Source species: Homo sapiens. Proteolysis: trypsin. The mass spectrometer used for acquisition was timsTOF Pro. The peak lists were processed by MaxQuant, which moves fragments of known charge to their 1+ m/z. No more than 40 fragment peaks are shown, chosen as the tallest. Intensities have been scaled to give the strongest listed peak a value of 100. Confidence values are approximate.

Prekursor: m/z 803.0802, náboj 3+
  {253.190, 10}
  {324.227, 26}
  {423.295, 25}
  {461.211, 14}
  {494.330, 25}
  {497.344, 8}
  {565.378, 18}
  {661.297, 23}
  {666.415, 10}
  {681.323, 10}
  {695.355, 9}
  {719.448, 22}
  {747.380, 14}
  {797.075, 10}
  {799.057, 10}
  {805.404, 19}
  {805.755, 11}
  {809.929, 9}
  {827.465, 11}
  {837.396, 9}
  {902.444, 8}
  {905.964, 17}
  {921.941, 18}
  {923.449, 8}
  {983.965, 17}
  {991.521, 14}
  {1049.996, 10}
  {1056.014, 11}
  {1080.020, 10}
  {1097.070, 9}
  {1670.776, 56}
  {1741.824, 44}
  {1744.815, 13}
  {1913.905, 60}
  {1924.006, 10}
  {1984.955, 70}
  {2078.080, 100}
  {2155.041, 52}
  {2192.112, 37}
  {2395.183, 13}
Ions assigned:
1984.96  y18
1913.91  y17
1670.78  y14
2155.04  y20
1741.82  y15
324.23  b3
494.33  b5
423.30  b4
719.45  b8-H2O
921.94  y16++
565.38  b6
983.97  y18-H2O++
681.32  y11++
253.19  b2
797.08  prec-H2O+++
666.42  b7
What it could be:
* [Delta:H(2)C(2)]-LLAVAATAPPDAPNREEVFDER (40%)
Neutral mass: 2406.219 Da